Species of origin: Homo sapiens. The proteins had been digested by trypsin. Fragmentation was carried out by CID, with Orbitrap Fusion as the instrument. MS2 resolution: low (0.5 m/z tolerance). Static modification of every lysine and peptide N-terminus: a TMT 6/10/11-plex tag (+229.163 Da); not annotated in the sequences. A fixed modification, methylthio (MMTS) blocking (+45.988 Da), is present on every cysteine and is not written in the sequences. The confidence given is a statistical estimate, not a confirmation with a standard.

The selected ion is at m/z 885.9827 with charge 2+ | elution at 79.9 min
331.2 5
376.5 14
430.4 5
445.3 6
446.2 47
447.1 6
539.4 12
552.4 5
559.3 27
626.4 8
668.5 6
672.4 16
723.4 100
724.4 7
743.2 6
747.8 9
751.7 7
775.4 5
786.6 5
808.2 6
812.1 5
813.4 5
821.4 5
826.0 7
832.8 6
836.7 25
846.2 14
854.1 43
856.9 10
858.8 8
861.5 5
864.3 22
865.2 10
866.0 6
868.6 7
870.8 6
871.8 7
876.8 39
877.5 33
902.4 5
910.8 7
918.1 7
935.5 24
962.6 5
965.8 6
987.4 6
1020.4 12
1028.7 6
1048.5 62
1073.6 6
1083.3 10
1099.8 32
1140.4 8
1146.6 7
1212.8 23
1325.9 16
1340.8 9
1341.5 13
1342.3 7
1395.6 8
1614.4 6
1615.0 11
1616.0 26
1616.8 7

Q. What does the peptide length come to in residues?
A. It has 11 residues.

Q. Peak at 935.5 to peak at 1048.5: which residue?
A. That is a gap of 113.0, so it matches leucine or isoleucine (L/I) (residue mass 113.1).

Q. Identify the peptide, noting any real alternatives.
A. TDILCNLPSYK
Match probability: 99%

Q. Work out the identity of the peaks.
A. b1 (331.2); y1 (376.5); b2 (446.2); b2 13C (447.1); y2 (539.4); b3 (559.3); y3 (626.4); b4 (672.4); y4 (723.4); y4 13C (724.4); b5 (821.4); y5 (836.7); precursor-H2O++ (876.8); b6 (935.5); b7 (1048.5); y7 (1099.8); y8 (1212.8); y9 (1325.9); b10 (1395.6)

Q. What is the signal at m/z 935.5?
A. m/z: 935.5 | Ion: b6 | Description: the first 6 residues (TDILCN), charge 1+